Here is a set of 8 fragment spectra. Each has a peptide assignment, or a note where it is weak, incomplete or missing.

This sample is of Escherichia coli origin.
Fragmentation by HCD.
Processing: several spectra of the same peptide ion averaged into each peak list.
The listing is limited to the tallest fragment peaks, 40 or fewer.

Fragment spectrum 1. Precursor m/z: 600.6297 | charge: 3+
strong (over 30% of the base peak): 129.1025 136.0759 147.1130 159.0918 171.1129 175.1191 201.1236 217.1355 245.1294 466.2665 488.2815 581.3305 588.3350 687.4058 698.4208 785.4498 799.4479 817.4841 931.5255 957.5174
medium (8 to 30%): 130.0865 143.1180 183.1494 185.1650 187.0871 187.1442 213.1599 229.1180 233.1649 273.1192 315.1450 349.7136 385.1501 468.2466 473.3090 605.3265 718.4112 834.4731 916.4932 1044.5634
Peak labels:
175.1191: y1
488.2815: y4
698.4208: y6
349.7136: y6²⁺
785.4498: y7
916.4932: y8
385.1501: b3-H2O
159.0918: imm. W
Top hit: ESWQPQQMSPLALER (0.90)

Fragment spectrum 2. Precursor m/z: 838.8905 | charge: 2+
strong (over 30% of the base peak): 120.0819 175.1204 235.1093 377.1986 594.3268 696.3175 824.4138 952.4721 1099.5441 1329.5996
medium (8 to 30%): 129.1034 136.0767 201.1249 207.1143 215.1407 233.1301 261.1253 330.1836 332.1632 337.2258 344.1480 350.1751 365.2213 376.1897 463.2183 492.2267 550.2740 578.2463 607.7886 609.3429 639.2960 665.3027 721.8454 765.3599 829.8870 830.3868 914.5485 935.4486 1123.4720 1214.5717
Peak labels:
175.1204: y1
377.1986: y3
492.2267: y4
639.2960: y5
696.3175: y6
824.4138: y7
952.4721: y8
1099.5441: y9
550.2740: y9²⁺
1214.5717: y10
607.7886: y10²⁺
1329.5996: y11
665.3027: y11²⁺
721.8454: y12²⁺
765.3599: y13²⁺
235.1093: b2
463.2183: b4
578.2463: b5
935.4486: y8-NH3
330.1836: b3-H2O
207.1143: a2
829.8870: p-H2O²⁺
830.3868: p-NH3²⁺
201.1249: internal SI
344.1480: internal IDD
120.0819: imm. F
Top hit: FSIDDFQKGFDAMR (0.99)

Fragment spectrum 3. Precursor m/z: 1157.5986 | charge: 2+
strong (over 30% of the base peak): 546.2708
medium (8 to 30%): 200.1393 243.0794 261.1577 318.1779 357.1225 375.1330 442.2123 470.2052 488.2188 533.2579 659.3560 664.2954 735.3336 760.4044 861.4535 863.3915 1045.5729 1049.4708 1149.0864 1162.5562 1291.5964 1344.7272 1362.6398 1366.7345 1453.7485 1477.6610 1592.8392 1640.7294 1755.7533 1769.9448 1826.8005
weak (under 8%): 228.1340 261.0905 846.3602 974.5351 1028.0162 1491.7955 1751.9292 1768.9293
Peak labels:
1344.7272: y14
1491.7955: y15
1592.8392: y16
261.1577: b2
318.1779: b3
1149.0864: p-NH3²⁺
Top hit: FLGFEQTFKNALTTLPMGGGKG (0.60); alternatively anything else (0.40)

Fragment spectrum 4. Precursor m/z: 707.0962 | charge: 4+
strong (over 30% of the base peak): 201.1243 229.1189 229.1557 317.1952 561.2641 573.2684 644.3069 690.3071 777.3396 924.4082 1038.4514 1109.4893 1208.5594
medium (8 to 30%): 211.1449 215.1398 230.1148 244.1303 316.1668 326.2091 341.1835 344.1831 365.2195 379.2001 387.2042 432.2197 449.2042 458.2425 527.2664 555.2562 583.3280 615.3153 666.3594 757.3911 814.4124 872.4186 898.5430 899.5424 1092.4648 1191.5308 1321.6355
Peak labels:
317.1952: y3
432.2197: y4
561.2641: y5
690.3071: y6
777.3396: y7
924.4082: y8
1038.4514: y9
1109.4893: y10
1208.5594: y11
1321.6355: y12
229.1189: b2
615.3153: b6
872.4186: b9
1092.4648: y10-NH3
1191.5308: y11-NH3
379.2001: b4-H2O
201.1243: a2
316.1668: internal PAF
387.2042: internal PAFA
449.2042: internal GYLD
458.2425: internal PAFAA
573.2684: internal PAFAAD
Top hit: EVPAFAADAIGYLDAIVANFSEEDAAR (0.99)

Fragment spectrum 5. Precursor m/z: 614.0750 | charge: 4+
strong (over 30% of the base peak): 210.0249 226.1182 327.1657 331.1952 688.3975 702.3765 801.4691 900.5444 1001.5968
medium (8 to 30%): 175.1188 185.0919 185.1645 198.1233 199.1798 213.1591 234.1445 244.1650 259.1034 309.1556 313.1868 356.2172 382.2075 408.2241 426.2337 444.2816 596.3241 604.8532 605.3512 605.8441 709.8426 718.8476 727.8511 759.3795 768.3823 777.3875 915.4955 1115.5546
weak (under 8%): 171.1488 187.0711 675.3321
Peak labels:
234.1445: y2
331.1952: y3
444.2816: y4
702.3765: y7
596.3241: y18³⁺
727.8511: b14²⁺
777.3875: b15²⁺
313.1868: y3-H2O
675.3321: b13-H2O²⁺
718.8476: b14-H2O²⁺
768.3823: b15-H2O²⁺
226.1182: internal PAG
259.1034: internal SGN
382.2075: internal GNLP
Top hit: ETGEIHYGRVPAGSVVVSGNLPSK (0.90)

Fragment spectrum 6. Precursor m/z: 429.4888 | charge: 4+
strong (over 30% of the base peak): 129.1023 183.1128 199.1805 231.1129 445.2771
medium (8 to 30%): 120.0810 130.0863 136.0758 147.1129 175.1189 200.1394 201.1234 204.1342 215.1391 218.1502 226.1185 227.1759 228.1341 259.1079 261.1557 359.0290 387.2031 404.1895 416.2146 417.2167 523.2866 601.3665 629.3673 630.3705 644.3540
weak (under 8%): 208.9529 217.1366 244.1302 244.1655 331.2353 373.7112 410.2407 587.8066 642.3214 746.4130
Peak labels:
147.1129: y1
261.1557: y2
746.4130: y6
373.7112: y6²⁺
523.2866: y9²⁺
587.8066: y10²⁺
644.3540: y11²⁺
129.1023: y1-H2O
130.0863: y1-NH3
244.1302: y2-NH3
410.2407: b4-H2O
201.1234: a2
Top hit: EVAKIEGEISRIENK (0.90)

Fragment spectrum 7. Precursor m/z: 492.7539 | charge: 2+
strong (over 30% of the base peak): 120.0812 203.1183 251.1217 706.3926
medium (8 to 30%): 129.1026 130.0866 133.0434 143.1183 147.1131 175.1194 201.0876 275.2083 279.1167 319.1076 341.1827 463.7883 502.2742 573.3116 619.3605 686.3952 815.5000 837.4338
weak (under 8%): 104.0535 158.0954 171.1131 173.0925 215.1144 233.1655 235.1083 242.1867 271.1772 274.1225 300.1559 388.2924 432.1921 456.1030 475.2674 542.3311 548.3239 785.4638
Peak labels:
147.1131: y1
275.2083: y2
388.2924: y3
548.3239: y4
619.3605: y5
706.3926: y6
837.4338: y7
279.1167: b2
129.1026: y1-H2O
130.0866: y1-NH3
251.1217: a2
242.1867: internal LK
274.1225: internal C[Carbamidomethyl]L
319.1076: internal SAC[Carbamidomethyl]
432.1921: internal SAC[Carbamidomethyl]L
104.0535: imm. M
120.0812: imm. F
133.0434: imm. C(cam)
Top hit: FMSAC[Carbamidomethyl]LKK (0.99)

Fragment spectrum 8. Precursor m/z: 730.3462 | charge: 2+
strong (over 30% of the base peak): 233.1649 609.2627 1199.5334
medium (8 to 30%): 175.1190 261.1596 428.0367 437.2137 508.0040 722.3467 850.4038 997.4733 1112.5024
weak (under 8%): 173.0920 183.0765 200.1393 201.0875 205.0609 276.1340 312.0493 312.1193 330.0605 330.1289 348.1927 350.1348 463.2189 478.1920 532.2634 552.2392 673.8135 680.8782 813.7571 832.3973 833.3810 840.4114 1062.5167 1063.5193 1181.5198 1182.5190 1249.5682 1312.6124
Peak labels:
175.1190: y1
437.2137: y3
552.2392: y4
609.2627: y5
722.3467: y6
850.4038: y7
997.4733: y8
1112.5024: y9
1199.5334: y10
1312.6124: y11
261.1596: b2
348.1927: b3
463.2189: b4
832.3973: y7-H2O
833.3810: y7-NH3
1181.5198: y10-H2O
233.1649: a2
276.1340: internal FQ
350.1348: internal SDF
478.1920: internal SDFQ
1182.5190: y10-H2O 13C
Top hit: FISDFQLGDFDR (0.99)